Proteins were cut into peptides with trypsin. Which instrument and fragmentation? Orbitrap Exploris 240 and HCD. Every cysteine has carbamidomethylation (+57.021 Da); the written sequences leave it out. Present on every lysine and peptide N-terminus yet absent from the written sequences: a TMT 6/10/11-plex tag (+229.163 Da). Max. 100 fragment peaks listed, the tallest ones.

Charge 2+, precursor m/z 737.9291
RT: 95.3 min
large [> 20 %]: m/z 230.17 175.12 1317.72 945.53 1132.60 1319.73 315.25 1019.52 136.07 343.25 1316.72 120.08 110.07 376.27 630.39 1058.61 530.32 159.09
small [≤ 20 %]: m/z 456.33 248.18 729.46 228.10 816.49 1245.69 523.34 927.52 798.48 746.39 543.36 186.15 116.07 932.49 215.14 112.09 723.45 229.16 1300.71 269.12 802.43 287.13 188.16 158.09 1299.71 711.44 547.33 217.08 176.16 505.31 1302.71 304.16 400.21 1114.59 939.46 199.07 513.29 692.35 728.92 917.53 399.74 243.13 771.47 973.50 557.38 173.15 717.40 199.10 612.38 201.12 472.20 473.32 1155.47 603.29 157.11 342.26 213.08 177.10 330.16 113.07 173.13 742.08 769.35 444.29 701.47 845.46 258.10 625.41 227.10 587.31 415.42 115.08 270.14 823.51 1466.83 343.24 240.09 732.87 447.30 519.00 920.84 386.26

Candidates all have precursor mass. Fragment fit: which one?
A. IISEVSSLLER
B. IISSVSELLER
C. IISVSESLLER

B
Ion types: b and y; matched: 12 for A, 16 for B and 13 for C.

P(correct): 99%
Fragment ions:
230.17 → intact tag
175.12 → y1
945.53 → b7
1132.60 → y10
315.25 → a1
1019.52 → y9
343.25 → b1
630.39 → b4
1058.61 → b8
530.32 → y4
456.33 → b2
729.46 → b5
816.49 → b6
927.52 → b7-H2O
798.48 → b6-H2O
746.39 → y6
543.36 → b3
932.49 → y8
112.09 → Imm-R-NH3
287.13 → y2-NH3
158.09 → y1-NH3
711.44 → b5-H2O
304.16 → y2
400.21 → y3-NH3
1114.59 → y10-H2O
513.29 → y4-NH3
728.92 → precursor-H2O^2+
917.53 → a7
612.38 → b4-H2O
157.11 → y1-H2O
330.16 → int SEL
701.47 → a5
845.46 → y7